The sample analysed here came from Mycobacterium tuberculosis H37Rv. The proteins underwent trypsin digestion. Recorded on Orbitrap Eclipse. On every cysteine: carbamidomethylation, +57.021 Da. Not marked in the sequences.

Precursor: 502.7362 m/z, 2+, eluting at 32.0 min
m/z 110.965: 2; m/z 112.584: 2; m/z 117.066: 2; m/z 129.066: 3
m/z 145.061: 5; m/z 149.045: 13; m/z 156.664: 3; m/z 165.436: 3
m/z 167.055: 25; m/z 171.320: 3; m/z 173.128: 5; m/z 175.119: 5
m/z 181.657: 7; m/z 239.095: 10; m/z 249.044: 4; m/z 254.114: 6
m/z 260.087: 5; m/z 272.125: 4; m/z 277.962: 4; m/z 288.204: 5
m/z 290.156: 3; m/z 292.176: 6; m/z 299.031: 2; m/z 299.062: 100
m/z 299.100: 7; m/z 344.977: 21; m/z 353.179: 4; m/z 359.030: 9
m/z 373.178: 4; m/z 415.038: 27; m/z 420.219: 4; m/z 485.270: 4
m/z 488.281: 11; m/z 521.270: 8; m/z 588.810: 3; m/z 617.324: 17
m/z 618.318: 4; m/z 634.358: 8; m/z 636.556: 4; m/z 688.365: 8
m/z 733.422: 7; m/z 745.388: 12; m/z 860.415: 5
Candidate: SGDGAEAELR
Match probability: 99%
Alternative assignments: -
Mods: none
Chemical formula: C39H65N13O18
Monoisotopic mass: 1003.4571 Da
Precursor mass error: +0.8 ppm
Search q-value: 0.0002
Source protein: Transcription termination factor Rho (rho, P9WHF3)
Location: 209-218
Protein's organism: Mycobacterium tuberculosis
Residues the ladder does not order: S1-G2, A7-E8
Peaks accounted for: a2 (117.066), b2 (145.061), y1 (175.119), AEA-H2O internal (254.114), b3 (260.087), AEA internal (272.125), y2 (288.204), b4-H2O (299.100), y4 (488.281), y5 (617.324), y6 (688.365), y7 (745.388), y8 (860.415)